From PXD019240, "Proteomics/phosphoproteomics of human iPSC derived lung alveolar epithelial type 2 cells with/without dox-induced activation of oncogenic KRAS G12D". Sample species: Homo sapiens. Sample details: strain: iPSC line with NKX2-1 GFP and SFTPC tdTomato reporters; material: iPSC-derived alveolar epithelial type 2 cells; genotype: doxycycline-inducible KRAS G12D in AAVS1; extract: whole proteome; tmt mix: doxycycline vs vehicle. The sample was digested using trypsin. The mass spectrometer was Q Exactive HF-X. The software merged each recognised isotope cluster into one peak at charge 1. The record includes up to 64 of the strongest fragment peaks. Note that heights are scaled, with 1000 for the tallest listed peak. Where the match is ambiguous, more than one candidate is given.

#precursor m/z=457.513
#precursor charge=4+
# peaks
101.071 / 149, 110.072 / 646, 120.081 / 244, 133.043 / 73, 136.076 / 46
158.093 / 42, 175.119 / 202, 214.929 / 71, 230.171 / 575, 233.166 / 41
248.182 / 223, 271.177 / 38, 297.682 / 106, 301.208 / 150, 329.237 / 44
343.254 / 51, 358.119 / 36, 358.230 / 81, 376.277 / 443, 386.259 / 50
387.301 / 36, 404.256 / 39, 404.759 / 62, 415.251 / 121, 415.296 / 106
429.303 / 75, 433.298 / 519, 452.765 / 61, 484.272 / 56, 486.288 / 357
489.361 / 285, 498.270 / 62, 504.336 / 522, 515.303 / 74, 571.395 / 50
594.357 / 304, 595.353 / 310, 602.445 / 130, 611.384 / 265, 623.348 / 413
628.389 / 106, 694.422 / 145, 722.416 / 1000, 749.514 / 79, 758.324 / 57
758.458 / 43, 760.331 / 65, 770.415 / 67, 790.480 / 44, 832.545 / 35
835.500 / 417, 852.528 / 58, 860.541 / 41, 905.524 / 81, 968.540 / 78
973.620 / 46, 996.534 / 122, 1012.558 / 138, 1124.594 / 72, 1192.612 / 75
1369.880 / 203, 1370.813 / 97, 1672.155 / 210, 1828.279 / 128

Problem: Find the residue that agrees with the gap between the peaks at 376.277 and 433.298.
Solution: Observed 57.021, residue mass 57.021, matched to glycine (G).

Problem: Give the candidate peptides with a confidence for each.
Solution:
- (+229.16)-GAVHQLC(+57.02)QSLAGK(+229.16)	confident

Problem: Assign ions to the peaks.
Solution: 376.277 (y1+); 433.298 (y2+); 504.336 (y3+); 358.230 (b2+); 594.357 (b4+); 297.682 (b4++); 722.416 (b5+); 835.500 (b6+); 498.270 (b7++); 1192.612 (b9-H2O+); 429.303 (a3+); 694.422 (a5+); 101.071 (Q immonium); 110.072 (H immonium); 133.043 (C(cam) immonium); 230.171 (cleaved tag)

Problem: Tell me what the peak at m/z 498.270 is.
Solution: The signal at m/z 498.270 corresponds to b7++, namely the first 7 residues (GAVHQLC), charge 2+.